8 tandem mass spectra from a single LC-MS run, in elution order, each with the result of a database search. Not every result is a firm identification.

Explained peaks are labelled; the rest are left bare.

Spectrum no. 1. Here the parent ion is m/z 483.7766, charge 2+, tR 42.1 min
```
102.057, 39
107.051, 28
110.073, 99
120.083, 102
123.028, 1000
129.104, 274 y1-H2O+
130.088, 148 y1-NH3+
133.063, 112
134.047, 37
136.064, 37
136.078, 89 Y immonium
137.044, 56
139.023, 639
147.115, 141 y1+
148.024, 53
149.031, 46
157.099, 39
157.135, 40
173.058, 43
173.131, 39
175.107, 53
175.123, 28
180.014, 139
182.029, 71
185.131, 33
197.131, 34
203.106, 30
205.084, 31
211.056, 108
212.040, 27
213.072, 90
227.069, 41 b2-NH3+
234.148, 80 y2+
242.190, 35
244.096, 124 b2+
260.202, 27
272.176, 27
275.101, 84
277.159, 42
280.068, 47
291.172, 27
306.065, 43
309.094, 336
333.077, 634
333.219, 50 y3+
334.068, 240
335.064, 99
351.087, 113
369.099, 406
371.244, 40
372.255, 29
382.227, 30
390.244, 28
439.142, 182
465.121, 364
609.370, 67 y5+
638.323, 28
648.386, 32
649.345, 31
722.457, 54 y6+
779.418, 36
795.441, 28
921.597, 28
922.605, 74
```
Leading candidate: DQLYLVSK selected as M+1
Probability: 75%

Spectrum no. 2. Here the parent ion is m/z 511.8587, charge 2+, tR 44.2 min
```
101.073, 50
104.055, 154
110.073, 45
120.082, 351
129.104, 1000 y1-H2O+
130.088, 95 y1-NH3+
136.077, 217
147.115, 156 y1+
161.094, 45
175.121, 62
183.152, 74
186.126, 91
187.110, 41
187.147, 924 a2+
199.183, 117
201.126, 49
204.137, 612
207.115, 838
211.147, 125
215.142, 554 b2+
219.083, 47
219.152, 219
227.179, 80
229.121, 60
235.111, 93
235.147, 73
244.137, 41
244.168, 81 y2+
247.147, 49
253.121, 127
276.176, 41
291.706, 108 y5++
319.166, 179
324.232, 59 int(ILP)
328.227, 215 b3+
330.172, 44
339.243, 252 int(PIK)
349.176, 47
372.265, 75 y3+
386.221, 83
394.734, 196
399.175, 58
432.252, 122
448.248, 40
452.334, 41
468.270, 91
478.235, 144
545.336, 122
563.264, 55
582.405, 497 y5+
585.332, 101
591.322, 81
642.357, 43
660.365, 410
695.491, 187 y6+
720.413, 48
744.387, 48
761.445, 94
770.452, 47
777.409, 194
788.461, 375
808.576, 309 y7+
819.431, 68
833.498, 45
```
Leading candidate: TIILPIKPK
Probability: 99%
Explained intensity: 41%

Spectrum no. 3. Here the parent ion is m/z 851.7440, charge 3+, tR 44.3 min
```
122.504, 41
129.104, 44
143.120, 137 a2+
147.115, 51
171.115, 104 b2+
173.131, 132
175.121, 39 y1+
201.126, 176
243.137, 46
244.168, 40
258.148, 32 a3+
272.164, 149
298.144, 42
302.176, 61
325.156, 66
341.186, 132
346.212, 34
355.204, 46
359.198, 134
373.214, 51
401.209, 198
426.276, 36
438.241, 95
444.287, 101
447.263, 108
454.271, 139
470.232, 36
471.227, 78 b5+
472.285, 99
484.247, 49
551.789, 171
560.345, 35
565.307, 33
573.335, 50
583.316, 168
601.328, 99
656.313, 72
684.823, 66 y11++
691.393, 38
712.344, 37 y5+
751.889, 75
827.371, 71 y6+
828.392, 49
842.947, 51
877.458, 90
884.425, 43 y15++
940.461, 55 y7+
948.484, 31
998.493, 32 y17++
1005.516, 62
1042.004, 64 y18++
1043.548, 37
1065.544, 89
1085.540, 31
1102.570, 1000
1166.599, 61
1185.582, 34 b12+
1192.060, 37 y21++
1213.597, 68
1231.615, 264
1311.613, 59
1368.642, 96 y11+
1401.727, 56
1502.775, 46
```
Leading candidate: AVDNASIDGDKVPEAMIDEDVH(+57.02)R
Probability: 30%
Other contenders: AVDNASIDGDKVPEAMIDED(+57.02)VHR - 5%

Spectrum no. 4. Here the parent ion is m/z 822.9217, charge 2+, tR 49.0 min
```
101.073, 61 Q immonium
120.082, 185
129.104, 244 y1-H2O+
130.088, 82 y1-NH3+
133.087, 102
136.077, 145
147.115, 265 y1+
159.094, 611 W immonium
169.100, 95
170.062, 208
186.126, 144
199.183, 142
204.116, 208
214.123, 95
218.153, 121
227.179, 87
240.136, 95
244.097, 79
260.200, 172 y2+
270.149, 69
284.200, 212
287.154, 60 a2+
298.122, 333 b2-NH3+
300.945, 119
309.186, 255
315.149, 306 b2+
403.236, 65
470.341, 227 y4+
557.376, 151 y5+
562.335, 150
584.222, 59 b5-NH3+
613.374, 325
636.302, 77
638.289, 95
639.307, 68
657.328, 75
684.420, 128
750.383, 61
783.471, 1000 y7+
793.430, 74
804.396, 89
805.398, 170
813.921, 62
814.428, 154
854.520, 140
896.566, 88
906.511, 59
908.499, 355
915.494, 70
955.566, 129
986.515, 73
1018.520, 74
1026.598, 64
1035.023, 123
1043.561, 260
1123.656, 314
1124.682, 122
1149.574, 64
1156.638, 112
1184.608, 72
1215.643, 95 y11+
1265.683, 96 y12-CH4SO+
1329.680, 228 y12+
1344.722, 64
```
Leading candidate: WQNGDM(+15.99)IPESPILK selected as M+1
Probability: 99%
Explained intensity: 39%

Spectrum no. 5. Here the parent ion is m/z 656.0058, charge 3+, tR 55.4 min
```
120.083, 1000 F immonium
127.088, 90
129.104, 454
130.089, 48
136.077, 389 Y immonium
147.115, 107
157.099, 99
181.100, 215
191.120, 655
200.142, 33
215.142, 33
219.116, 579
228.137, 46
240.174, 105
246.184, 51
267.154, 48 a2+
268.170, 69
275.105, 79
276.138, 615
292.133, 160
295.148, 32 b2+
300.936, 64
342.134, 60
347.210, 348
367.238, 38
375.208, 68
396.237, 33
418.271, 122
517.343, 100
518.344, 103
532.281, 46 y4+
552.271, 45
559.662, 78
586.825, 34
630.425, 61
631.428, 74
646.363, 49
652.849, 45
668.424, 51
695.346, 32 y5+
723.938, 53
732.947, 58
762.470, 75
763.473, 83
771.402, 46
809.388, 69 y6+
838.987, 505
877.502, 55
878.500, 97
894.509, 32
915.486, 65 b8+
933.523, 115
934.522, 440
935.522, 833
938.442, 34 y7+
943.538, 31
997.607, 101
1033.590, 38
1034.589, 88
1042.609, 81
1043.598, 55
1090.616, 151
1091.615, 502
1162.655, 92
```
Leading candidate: FFLVHN(+0.98)GVIENYDELR
Probability: 30%

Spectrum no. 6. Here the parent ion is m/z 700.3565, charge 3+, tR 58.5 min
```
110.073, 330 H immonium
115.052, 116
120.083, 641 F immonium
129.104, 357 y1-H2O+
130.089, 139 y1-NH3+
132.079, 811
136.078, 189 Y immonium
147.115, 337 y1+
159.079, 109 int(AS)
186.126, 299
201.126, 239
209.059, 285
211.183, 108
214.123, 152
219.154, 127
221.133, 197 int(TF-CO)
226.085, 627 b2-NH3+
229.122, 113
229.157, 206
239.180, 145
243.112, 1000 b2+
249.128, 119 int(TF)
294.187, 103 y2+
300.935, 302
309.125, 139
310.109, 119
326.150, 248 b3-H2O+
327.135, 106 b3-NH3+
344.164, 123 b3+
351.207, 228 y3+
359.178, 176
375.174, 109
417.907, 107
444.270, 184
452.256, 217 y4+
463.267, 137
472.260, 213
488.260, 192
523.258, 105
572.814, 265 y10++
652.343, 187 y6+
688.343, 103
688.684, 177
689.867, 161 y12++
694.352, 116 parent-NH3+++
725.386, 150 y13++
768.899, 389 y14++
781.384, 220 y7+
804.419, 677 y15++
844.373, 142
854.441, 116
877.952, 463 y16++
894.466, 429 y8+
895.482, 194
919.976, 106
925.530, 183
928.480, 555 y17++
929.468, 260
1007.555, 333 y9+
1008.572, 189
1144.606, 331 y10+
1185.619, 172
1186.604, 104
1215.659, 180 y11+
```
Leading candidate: NQTFASAYAHLLEAETGFK selected as M+1
Probability: 99%
Explained intensity: 61%; Source protein: tRNA(Met) cytidine acetate ligase (tmcAL, A0A9Q3SW14)

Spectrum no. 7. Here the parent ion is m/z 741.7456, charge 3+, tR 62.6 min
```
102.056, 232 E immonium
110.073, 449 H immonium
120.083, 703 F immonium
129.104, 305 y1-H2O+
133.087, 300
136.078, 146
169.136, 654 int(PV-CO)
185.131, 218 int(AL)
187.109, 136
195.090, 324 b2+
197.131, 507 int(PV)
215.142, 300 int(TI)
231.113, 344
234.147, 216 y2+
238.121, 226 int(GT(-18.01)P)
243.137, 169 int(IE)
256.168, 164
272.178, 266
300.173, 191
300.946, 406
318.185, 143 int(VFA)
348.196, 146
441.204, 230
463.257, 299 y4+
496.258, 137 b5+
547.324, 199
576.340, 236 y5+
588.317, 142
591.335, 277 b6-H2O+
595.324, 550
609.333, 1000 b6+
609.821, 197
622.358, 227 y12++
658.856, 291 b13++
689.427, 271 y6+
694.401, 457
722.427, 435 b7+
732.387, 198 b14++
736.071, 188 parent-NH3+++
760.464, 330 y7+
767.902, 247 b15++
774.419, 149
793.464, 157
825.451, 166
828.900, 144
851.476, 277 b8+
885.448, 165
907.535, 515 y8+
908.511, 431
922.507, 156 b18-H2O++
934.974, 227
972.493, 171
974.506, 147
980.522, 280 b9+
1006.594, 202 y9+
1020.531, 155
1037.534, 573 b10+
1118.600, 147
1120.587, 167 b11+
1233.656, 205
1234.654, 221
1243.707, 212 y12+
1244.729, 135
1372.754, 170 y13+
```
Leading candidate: HGTISLIEEGT(-18.01)PVFALLTQSK
Probability: 90%
Explained intensity: 63%

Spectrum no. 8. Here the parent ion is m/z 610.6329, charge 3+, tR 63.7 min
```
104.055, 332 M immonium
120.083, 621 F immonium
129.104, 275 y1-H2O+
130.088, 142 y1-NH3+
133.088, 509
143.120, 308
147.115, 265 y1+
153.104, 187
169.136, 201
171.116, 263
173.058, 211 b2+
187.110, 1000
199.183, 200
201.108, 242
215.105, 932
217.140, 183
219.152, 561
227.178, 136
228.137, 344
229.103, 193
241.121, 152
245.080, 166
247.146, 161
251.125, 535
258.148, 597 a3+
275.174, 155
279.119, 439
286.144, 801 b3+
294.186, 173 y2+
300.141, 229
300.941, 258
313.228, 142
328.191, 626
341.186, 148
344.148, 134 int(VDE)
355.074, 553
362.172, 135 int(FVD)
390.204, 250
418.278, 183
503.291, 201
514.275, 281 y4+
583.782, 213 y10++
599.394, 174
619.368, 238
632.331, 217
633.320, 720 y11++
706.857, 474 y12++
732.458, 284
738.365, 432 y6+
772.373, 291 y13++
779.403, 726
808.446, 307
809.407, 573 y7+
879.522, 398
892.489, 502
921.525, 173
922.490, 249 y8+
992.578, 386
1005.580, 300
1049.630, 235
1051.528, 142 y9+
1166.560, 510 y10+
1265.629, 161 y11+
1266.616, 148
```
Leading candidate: N(+0.98)GLMFVDELASHGYFK selected as M+1
Probability: 90%
Explained intensity: 36%

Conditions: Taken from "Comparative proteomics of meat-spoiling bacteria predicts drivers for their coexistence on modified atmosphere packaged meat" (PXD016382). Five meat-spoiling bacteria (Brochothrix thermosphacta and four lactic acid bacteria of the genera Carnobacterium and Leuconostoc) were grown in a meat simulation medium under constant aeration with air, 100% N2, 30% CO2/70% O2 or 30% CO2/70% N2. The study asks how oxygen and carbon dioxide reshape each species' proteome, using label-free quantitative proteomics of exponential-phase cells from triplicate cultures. Experimental condition: material: bacterial cells; medium: meat simulation medium; time: exponential growth phase. Digestion was done with trypsin. MS instrument: Q Exactive HF-X | fragmentation: HCD.